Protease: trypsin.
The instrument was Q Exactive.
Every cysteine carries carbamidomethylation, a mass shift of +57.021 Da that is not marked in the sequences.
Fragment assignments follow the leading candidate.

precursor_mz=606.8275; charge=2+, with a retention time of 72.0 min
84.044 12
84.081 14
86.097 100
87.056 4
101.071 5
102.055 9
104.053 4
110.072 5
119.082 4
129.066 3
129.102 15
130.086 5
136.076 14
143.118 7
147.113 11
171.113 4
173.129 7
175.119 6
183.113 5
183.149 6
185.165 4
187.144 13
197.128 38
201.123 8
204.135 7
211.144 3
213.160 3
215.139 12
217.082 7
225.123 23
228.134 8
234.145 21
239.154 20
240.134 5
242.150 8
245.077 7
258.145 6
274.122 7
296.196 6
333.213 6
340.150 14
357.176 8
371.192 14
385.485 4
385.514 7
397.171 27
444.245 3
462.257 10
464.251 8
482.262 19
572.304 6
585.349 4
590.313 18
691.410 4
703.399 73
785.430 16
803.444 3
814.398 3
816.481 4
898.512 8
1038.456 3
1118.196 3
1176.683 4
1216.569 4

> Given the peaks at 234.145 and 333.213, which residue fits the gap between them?
The difference is 99.068, which corresponds to valine (V), residue mass 99.068.

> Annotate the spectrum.
| m/z | ion |
|---|---|
| 84.044 | a1 |
| 84.081 | Imm-K-NH3 |
| 86.097 | Imm-L/I |
| 101.071 | Imm-Q |
| 102.055 | Imm-E |
| 129.102 | y1-H2O |
| 130.086 | y1-NH3 |
| 143.118 | int. GI-CO |
| 147.113 | y1 |
| 171.113 | int. GI |
| 197.128 | a2 |
| 225.123 | b2 |
| 234.145 | y2 |
| 242.150 | int. LQ |
| 333.213 | y3 |
| 340.150 | b3 |
| 357.176 | int. QEV |
| 371.192 | int. LQE |
| 397.171 | b4 |
| 444.245 | y4-H2O |
| 462.257 | y4 |
| 572.304 | y5-H2O |
| 590.313 | y5 |
| 703.399 | y6 |
| 816.481 | y7 |

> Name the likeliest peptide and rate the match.
* (-17.03)-QIDGILQEVSK [secure]

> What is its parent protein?
Chromosome partition protein Smc (smc, A0A0B7GWL8, Treponema phagedenis), residues 190 to 200.